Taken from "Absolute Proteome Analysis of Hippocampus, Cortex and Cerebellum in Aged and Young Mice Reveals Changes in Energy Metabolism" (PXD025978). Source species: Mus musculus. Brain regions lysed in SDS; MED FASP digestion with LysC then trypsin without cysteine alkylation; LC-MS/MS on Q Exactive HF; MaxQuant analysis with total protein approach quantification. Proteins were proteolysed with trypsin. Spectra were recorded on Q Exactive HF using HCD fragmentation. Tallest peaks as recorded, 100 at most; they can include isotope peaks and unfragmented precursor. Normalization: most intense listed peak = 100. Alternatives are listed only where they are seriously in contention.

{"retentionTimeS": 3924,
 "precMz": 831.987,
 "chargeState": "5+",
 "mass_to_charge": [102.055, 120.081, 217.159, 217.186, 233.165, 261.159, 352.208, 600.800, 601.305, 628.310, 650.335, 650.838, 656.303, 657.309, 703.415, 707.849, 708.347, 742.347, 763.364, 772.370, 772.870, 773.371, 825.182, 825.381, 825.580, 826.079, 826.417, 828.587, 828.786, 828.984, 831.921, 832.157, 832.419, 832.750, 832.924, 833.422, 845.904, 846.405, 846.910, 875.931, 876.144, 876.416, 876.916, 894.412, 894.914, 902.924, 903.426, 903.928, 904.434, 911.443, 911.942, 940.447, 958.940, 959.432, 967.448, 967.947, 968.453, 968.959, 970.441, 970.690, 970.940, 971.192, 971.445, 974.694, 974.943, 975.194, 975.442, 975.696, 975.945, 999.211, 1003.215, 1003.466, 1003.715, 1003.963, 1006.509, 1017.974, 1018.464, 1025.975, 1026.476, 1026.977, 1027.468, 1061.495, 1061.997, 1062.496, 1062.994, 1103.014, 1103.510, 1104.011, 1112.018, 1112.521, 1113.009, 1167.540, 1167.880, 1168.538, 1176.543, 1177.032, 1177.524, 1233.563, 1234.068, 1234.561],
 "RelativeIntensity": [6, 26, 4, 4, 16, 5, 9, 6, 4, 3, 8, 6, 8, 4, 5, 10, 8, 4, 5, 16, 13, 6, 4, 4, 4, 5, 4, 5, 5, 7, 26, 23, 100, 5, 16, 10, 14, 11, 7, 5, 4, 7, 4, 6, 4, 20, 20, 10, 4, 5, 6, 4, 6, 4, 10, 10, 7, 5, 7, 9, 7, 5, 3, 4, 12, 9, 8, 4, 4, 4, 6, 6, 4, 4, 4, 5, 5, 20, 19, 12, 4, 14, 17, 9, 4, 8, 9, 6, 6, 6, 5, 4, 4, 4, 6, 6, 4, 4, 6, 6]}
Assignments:
y6: 703.415
y6(2+): 352.208
y9: 1006.509
y11(2+): 600.800
y12(2+): 650.335
y13(2+): 707.849
y14(2+): 772.370
y15(2+): 845.904
y16(2+): 902.924
y17(2+): 967.448
y18(2+): 1017.974
y33(3+): 1167.540
b2: 261.159
b5: 656.303
b15(2+): 875.931
b16(2+): 911.443
b19(2+): 1025.975
b20(2+): 1061.495
b21(2+): 1112.018
b22(2+): 1176.543
b23(2+): 1233.563
y14-18(2+): 763.364
y16-17(2+): 894.412
y17-17(2+): 958.940
b21-18(2+): 1103.014
a2: 233.165
a5: 628.310
p-17(5+): 828.587
imm. E: 102.055
imm. F: 120.081
y11(2+)+i: 601.305
y12(2+)+i: 650.838
b5+i: 657.309
y13(2+)+i: 708.347
y14(2+)+i: 772.870
y14(2+)+2i: 773.371
p-17(5+)+i: 828.786
p-17(5+)+2i: 828.984
y15(2+)+i: 846.405
y15(2+)+2i: 846.910
y16-17(2+)+i: 894.914
y16(2+)+i: 903.426
y16(2+)+2i: 903.928
y16(2+)+3i: 904.434
b16(2+)+i: 911.942
y17(2+)+i: 967.947
y17(2+)+2i: 968.453
y17(2+)+3i: 968.959
b19(2+)+i: 1026.476
b19(2+)+2i: 1026.977
b20(2+)+i: 1061.997
b20(2+)+2i: 1062.496
b20(2+)+3i: 1062.994
b21-18(2+)+i: 1103.510
b21-18(2+)+2i: 1104.011
b21(2+)+i: 1112.521
y33(3+)+i: 1167.880
b23(2+)+i: 1234.068
b23(2+)+2i: 1234.561
Sequence: FLEEHPGGEEVLREQAGGDATENFEDVGHSTDARELSK
Match probability: 99%
Modifications: none
Calculated monoisotopic mass: 4154.9053 Da
Explained intensity: 58%
Cleavages seen: 15 of 37
Protein: Cytochrome b5 (Cyb5a, P56395)
Position in protein: 40-77
Stretches of unproven order: F1-L2, E3-H5, P6-Q15, G17-D19, G28-H29, S30-D32, A33-K38